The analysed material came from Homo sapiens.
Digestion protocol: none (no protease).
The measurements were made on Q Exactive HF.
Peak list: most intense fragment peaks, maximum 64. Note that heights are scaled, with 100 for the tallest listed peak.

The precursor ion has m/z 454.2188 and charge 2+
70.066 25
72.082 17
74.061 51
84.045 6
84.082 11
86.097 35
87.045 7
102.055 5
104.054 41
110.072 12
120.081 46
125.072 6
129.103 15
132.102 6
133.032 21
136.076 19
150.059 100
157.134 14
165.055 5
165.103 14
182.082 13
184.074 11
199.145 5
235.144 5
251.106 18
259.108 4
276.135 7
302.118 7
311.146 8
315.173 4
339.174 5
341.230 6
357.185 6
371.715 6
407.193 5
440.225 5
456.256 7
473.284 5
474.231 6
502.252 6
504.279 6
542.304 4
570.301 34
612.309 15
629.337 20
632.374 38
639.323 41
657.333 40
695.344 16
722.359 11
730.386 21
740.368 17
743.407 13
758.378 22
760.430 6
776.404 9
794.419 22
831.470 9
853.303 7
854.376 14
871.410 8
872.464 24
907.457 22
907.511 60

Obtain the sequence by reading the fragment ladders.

In neutral form, the 2+ precursor at m/z 454.2188 has a mass of 906.423 Da.

Stepping through the b ions from the N-terminus, beginning from a proton (1.007):
b? 341.230: +340.223 = a gap that this step does not resolve
b? 456.256: +115.026 = D
b? 570.301: +114.045 = N
b? 657.333: +87.032 = S
b? 758.378: +101.045 = T
Step from the final b ion to the whole peptide (MH+ - H2O): 131.04 = M

These singly charged ions give only part of the sequence: [gap 340.223]DNSTM.

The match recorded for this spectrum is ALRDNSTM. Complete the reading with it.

340.223 = ALR (calculated 340.222)
The whole peptide comes to 906.423 Da, against 906.423 measured.

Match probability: 0.99
Identified fragments: 74.06 [Imm-T], 86.10 [Imm-L/I], 104.05 [Imm-M], 150.06 [y1], 157.13 [a2], 251.11 [y2], 341.23 [b3], 456.26 [b4], 542.30 [a5], 570.30 [b5], 629.34 [a6], 639.32 [b6-H2O], 657.33 [b6], 730.39 [a7], 740.37 [b7-H2O], 758.38 [b7]